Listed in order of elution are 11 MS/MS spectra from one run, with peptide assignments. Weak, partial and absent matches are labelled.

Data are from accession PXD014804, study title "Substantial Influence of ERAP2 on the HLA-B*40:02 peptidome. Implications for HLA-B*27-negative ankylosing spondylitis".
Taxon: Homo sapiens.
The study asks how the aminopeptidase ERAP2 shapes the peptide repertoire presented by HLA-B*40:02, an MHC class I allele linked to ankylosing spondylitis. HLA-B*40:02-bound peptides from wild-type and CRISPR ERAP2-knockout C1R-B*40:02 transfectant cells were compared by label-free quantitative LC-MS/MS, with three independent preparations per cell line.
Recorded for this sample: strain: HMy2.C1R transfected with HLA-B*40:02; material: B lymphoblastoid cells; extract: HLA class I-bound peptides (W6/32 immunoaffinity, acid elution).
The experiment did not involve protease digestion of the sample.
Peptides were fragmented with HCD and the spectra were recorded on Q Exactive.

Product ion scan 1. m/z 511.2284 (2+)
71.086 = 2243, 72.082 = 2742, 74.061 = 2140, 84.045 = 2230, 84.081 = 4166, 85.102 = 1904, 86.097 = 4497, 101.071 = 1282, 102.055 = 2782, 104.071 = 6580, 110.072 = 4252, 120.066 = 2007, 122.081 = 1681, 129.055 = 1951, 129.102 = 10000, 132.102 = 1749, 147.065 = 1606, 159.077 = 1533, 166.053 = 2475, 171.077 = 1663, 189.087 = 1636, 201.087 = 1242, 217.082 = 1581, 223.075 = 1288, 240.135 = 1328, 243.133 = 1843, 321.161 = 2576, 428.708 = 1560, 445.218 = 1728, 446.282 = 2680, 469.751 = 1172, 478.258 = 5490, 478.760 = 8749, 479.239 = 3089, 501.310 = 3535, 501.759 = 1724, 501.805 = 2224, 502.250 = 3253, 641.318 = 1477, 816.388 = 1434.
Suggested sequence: REFAHASGM[+15.9949]
Confidence in the match: 90%
Other candidates: none
Peak annotations: 84.045 (imm E-H2O), 102.055 (imm E), 110.072 (imm H), 159.077 (y2-CH4SO), 166.053 (y1), 223.075 (y2), 321.161 (b5++), 428.708 (b8++), 641.318 (b5)

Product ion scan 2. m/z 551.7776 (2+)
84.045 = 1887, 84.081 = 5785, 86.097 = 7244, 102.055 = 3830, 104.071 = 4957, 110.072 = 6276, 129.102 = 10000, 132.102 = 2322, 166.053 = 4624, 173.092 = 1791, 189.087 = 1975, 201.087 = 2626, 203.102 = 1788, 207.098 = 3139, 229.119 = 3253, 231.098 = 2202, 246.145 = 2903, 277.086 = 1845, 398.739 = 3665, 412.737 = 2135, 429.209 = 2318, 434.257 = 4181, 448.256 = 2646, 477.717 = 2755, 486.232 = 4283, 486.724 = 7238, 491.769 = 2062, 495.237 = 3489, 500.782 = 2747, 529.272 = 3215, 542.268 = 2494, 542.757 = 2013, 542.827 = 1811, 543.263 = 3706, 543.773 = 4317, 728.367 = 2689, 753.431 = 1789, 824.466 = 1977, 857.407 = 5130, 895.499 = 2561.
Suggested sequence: REKNEAENL
Confidence in the match: 85%
Other candidates: anything else (15%)
Peak annotations: 84.045 (imm E-H2O), 84.081 (imm K-NH3), 86.097 (imm L/I), 102.055 (imm E), 132.102 (y1), 229.119 (y2-NH3), 246.145 (y2), 429.209 (b7++), 477.717 (b8-NH3++), 486.232 (b8++), 543.263 (parent-NH3++), 728.367 (b6), 857.407 (b7)

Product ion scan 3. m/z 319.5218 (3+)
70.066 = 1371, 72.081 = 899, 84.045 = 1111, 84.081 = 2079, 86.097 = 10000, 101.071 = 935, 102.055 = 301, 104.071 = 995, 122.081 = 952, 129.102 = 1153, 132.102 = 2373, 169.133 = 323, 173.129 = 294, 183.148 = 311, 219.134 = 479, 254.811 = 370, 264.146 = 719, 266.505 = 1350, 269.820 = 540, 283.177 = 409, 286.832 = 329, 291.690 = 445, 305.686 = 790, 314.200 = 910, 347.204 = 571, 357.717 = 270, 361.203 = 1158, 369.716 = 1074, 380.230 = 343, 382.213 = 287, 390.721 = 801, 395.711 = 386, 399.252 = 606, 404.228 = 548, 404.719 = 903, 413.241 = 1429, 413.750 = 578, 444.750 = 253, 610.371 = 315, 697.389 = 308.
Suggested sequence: KERPVQSL
Confidence in the match: 90%
Other candidates: none
Peak annotations: 70.066 (imm P), 72.081 (imm V), 84.045 (imm E-H2O), 84.081 (imm K-NH3), 86.097 (imm L/I), 101.071 (imm Q), 102.055 (imm E), 132.102 (y1), 219.134 (y2), 305.686 (b5++), 361.203 (b6-NH3++), 369.716 (b6++), 404.228 (b7-H2O++), 404.719 (b7-NH3++), 610.371 (b5)

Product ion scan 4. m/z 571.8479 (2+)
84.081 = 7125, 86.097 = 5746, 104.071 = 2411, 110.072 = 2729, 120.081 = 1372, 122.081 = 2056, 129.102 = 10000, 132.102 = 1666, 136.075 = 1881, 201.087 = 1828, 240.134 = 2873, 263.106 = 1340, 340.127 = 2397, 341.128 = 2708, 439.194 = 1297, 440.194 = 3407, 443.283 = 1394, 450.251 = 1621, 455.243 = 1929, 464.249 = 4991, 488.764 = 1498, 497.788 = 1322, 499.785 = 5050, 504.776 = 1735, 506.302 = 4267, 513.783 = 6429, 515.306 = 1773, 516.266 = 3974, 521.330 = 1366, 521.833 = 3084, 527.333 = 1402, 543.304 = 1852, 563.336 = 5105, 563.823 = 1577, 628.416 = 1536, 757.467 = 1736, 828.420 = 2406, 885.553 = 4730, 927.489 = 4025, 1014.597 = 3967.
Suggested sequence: KEKENRLLL
Confidence in the match: 99%
Other candidates: none
Peak annotations: 84.081 (imm K-NH3), 86.097 (imm L/I), 132.102 (y1), 240.134 (b2-H2O), 443.283 (y7++), 497.788 (b8-NH3++), 506.302 (b8++), 563.336 (parent-NH3++), 628.416 (y5), 885.553 (y7), 1014.597 (y8)

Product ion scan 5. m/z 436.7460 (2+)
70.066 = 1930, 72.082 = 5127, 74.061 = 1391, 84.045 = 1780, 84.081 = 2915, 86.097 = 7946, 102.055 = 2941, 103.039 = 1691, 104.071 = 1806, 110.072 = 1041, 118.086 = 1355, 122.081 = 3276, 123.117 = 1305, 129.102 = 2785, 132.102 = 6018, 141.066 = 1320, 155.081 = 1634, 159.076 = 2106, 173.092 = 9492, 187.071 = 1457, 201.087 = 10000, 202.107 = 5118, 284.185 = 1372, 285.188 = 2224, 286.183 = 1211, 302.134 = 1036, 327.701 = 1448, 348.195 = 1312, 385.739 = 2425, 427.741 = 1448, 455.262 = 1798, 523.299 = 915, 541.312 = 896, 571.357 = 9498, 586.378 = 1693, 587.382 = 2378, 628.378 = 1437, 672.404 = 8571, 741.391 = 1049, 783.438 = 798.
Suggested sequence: AETPRSVL
Confidence in the match: 90%
Other candidates: none
Peak annotations: 70.066 (imm P), 72.082 (imm V), 74.061 (imm T), 84.045 (imm E-H2O), 86.097 (imm L/I), 102.055 (imm E), 132.102 (y1), 173.092 (a2), 201.087 (b2), 286.183 (y5++), 302.134 (b3), 327.701 (y6-H2O++), 427.741 (parent-H2O++), 571.357 (y5), 672.404 (y6), 741.391 (b7), 783.438 (y7-H2O)

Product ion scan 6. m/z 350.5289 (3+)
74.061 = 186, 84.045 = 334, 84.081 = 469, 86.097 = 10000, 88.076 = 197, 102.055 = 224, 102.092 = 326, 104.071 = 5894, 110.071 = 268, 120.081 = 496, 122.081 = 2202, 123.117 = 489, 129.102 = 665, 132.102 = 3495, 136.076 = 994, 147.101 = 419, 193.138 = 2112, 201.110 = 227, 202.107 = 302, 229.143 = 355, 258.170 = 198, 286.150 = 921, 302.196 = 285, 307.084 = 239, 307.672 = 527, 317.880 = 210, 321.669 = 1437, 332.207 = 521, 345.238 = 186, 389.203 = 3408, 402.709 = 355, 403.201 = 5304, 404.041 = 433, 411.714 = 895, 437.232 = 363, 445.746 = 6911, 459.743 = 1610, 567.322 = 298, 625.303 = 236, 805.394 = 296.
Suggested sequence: REERAYIL
Confidence in the match: 99%
Other candidates: none
Peak annotations: 84.045 (imm E-H2O), 86.097 (imm L/I), 102.055 (imm E), 132.102 (y1), 136.076 (imm Y), 286.150 (b2), 321.669 (b5++), 403.201 (b6++), 459.743 (b7++), 625.303 (b5-NH3), 805.394 (b6)

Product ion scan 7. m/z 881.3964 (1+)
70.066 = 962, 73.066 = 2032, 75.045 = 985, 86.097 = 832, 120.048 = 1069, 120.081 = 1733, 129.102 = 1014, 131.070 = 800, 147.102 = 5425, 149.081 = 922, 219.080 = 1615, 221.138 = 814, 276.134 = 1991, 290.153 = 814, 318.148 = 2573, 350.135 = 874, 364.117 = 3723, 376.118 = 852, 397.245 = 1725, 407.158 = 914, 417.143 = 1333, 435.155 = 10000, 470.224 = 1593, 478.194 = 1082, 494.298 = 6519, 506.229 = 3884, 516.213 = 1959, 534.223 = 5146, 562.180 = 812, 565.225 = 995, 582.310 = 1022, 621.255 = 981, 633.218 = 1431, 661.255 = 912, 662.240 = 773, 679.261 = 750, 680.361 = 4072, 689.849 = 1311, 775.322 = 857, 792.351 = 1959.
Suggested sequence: SEM[+15.9949]AVSEL
Confidence in the match: 99%
Other candidates: none
Peak annotations: 86.097 (imm L/I), 318.148 (int(M[+15.9949]AV)), 364.117 (b3), 407.158 (a4), 417.143 (b4-H2O), 435.155 (b4), 470.224 (b5-CH4SO), 506.229 (a5), 516.213 (b5-H2O), 534.223 (b5), 621.255 (b6)

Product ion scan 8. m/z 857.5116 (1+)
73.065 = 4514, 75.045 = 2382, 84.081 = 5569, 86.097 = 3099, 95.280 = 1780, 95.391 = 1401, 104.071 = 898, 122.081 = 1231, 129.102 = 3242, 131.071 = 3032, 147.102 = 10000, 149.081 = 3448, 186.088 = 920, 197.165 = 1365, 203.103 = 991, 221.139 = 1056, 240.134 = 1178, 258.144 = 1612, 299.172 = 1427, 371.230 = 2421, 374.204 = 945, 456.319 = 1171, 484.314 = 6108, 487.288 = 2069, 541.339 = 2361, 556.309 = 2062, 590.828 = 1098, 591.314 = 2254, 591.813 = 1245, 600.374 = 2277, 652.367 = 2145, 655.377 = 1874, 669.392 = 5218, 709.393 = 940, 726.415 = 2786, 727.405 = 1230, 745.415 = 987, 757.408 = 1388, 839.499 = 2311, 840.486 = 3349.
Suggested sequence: KELLGQGL
Confidence in the match: 50%
Other candidates: KELLGQGI (50%)
The sequence fits with Ile and with Leu.
Peak annotations (first sequence): 84.081 (imm K-NH3), 86.097 (imm L/I), 258.144 (b2), 299.172 (y3-H2O), 371.230 (b3), 374.204 (y4), 456.319 (a4), 484.314 (b4), 487.288 (y5), 541.339 (b5), 600.374 (y6), 652.367 (b6-NH3), 669.392 (b6), 709.393 (b7-NH3), 726.415 (b7), 839.499 (parent-H2O), 840.486 (parent-NH3)

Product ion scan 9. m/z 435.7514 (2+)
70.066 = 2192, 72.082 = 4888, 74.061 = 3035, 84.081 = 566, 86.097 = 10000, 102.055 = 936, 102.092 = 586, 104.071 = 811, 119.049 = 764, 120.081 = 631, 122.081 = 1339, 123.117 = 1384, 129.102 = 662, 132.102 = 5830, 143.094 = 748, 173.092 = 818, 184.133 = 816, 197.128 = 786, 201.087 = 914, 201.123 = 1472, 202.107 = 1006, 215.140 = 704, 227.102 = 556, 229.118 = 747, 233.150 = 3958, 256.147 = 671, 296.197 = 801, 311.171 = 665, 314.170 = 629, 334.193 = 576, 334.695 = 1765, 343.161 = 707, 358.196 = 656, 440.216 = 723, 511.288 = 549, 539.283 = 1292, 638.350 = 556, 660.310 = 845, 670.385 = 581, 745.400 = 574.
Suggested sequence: VENPVVTL
Confidence in the match: 99%
Other candidates: none
Peak annotations: 70.066 (imm P), 72.082 (imm V), 74.061 (imm T), 86.097 (imm L/I), 102.055 (imm E), 132.102 (y1), 197.128 (int(PV)), 201.123 (a2), 215.140 (y2-H2O), 229.118 (b2), 233.150 (y2), 296.197 (int(PVV)), 311.171 (int(NPV)), 343.161 (b3), 440.216 (b4), 511.288 (a5), 539.283 (b5), 638.350 (b6)

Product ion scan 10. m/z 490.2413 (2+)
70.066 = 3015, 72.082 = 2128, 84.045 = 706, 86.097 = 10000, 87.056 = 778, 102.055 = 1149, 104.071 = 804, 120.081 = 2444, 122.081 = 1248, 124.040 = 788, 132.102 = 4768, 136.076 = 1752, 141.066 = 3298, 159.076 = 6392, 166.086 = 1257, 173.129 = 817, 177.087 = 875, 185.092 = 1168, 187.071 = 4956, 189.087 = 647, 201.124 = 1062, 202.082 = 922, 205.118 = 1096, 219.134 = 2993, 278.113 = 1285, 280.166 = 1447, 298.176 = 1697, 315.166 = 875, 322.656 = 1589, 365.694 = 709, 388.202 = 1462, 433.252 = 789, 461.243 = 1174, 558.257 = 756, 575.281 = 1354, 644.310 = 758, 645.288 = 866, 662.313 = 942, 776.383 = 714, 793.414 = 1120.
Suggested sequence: GEPSLYNSL
Confidence in the match: 90%
Other candidates: none
Peak annotations: 70.066 (imm P), 84.045 (imm E-H2O), 86.097 (imm L/I), 87.056 (imm N), 102.055 (imm E), 132.102 (y1), 136.076 (imm Y), 159.076 (a2), 185.092 (int(PS)), 187.071 (b2), 201.124 (y2-H2O), 202.082 (int(NS)), 219.134 (y2), 278.113 (int(YN)), 280.166 (int(PSL-H2O)), 298.176 (int(PSL)), 315.166 (y3-H2O), 461.243 (int(PSLY)), 575.281 (int(PSLYN)), 662.313 (int(PSLYNS)), 776.383 (y7-NH3), 793.414 (y7)

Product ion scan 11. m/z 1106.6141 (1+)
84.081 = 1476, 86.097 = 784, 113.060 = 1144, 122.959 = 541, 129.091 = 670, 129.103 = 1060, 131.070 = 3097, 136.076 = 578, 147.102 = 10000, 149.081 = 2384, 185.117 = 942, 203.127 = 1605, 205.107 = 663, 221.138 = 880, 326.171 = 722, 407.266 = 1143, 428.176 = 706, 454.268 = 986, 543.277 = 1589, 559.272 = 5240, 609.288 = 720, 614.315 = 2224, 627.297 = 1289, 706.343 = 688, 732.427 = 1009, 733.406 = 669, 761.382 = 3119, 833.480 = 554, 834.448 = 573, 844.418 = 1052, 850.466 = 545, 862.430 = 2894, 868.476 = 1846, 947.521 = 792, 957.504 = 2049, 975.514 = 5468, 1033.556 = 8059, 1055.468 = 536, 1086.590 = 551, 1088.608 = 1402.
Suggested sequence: KEVGEAFTIL
Confidence in the match: 99%
Other candidates: none
Peak annotations: 84.081 (imm K-NH3), 86.097 (imm L/I), 543.277 (b5), 614.315 (b6), 761.382 (b7), 844.418 (b8-H2O), 862.430 (b8), 947.521 (a9), 957.504 (b9-H2O), 975.514 (b9), 1088.608 (parent-H2O)